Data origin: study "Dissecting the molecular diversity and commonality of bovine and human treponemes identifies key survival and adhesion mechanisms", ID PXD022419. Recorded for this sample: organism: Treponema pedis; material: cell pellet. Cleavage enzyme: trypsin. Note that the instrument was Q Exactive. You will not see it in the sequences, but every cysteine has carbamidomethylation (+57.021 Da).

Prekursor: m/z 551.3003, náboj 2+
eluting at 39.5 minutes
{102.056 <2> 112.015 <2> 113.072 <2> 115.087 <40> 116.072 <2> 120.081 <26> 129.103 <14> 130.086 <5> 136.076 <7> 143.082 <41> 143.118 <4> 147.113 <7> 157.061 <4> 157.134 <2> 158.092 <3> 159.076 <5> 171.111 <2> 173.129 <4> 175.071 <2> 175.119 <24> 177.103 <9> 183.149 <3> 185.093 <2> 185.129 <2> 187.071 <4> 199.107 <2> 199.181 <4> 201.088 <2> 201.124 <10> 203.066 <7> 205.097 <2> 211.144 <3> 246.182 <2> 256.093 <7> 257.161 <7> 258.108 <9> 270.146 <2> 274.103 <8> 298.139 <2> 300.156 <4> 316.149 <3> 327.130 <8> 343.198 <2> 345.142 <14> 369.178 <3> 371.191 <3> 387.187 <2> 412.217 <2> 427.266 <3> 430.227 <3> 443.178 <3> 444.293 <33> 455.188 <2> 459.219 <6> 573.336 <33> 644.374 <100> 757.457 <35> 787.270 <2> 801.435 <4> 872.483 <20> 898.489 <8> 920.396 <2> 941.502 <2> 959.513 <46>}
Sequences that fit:
- AASDIAEGLVR (0.99)
Mods: none
Theoretical neutral mass: 1100.5826 Da
Bond coverage: 7 of 10
Source protein: L-methionine gamma-lyase (megL, S5ZP67)
Neutral mass: 1100.586 Da
Residues whose order the peaks leave open: G8-V10
Explained peaks: 102.056 (E immonium), 115.087 (a(2)+), 143.082 (b(2)+), 143.118 (internal-GL-CO), 157.134 (internal-IA-CO), 158.092 (y(1)-NH3+), 159.076 (internal-AS), 171.111 (internal-GL), 175.071 (internal-SD-CO), 175.119 (y(1)+), 185.129 (internal-IA), 187.071 (internal-EG), 201.088 (internal-AE), 203.066 (internal-SD), 256.093 (internal-ASD-H2O), 257.161 (y(2)-NH3+), 258.108 (internal-AEG), 274.103 (internal-ASD), 298.139 (internal-SDI-H2O), 300.156 (internal-DIA), 316.149 (internal-SDI), 327.130 (b(4)-H2O+), 345.142 (b(4)+), 371.191 (internal-IAEG), 387.187 (internal-ASDI), 427.266 (y(4)-NH3+), 444.293 (y(4)+), 573.336 (y(5)+), 644.374 (y(6)+), 757.457 (y(7)+), 872.483 (y(8)+), 941.502 (y(9)-H2O+), 959.513 (y(9)+)